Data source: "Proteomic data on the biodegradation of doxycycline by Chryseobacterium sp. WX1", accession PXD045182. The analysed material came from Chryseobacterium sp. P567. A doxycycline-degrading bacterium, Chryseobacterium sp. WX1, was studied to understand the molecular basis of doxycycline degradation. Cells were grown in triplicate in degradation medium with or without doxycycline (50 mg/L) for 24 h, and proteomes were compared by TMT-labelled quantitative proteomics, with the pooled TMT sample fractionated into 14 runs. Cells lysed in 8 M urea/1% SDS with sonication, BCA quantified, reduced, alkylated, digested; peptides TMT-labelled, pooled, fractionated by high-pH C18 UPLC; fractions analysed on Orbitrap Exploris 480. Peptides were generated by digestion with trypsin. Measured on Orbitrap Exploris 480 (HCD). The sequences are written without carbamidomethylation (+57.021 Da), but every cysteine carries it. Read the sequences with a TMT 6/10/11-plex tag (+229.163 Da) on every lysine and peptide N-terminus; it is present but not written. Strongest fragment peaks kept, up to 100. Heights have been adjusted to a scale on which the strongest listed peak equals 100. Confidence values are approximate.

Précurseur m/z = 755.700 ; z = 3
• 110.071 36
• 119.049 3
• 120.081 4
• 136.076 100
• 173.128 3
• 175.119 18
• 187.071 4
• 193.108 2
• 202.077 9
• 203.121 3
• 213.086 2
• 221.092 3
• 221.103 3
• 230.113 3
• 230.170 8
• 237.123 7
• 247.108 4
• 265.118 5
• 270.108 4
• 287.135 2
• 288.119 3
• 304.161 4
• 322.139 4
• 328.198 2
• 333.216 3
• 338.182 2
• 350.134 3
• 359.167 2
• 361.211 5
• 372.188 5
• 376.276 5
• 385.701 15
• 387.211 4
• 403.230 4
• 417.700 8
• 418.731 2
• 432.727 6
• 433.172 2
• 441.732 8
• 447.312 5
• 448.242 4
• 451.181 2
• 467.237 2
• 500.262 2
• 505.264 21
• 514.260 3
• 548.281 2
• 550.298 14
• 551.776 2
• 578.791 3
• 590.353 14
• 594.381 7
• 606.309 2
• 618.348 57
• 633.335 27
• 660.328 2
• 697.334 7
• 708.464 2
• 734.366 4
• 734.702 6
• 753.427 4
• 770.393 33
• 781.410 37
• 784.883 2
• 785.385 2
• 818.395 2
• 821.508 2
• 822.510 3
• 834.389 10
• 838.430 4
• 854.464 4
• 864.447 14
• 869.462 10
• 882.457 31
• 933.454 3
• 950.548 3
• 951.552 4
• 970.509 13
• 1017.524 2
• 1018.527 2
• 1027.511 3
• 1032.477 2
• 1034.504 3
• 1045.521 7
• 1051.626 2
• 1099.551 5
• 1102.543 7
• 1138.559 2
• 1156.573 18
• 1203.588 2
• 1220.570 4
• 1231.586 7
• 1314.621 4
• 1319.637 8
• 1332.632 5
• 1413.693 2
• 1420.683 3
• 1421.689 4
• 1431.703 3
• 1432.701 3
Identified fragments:
mz,ion
175.119,y1 +R
304.161,y2 +E
403.230,y3 +V
550.298,y4 +F
697.334,y5 +M[Oxidation]
834.389,y6 +H
417.700,y6 2+
933.454,y7 +V
467.237,y7 2+
1034.504,y8 +T
1220.570,y10 +GE
361.211,b1 +M
448.242,b2 +S
505.264,b3 +G
618.348,b4 +I
781.410,b5 +Y
882.457,b6 +T
1045.521,b7 +Y
1102.543,b8 +G
1231.586,b9 +E
1332.632,b10 +T
1431.703,b11 +V
784.883,b12 2+ +H
287.135,y2-NH3
633.335,y5-CH4SO
770.393,y6-CH4SO
385.701,y6-CH4SO 2+
869.462,y7-CH4SO
970.509,y8-CH4SO
1099.551,y9-CH4SO
1156.573,y10-CH4SO
1319.637,y11-CH4SO
1420.683,y12-CH4SO
864.447,b6-H2O
1027.511,b7-H2O
1314.621,b10-H2O
1413.693,b11-H2O
333.216,a1
590.353,a4
854.464,a6
1017.524,a7
1203.588,a9
734.366,p-CH4SO 3+
187.071,internal GE
221.092,internal YG
237.123,internal YT-CO
247.108,internal YT-H2O
265.118,internal YT
270.108,internal GET-H2O
288.119,internal GET
322.139,internal TYG
338.182,internal TVH
350.134,internal YGE
451.181,internal TYGE
110.071,imm(H)
120.081,imm(F)
136.076,imm(Y)
230.170,intact tag
734.702,p-CH4SO 3+ 13C
785.385,b12 2+ 13C
1018.527,a7 13C
1421.689,y12-CH4SO 13C
1432.701,b11 13C
Peptide candidates:
1) MSGIYTYGETVHM[Oxidation]FVER (99%)
PTMs: oxidation on M13
Chemical formula: C98[13C]4H154N23[15N]O30S2
Intensity explained: 85%
Cleavages seen: 16 of 16
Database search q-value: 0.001
Order not fixed by the main ion series: none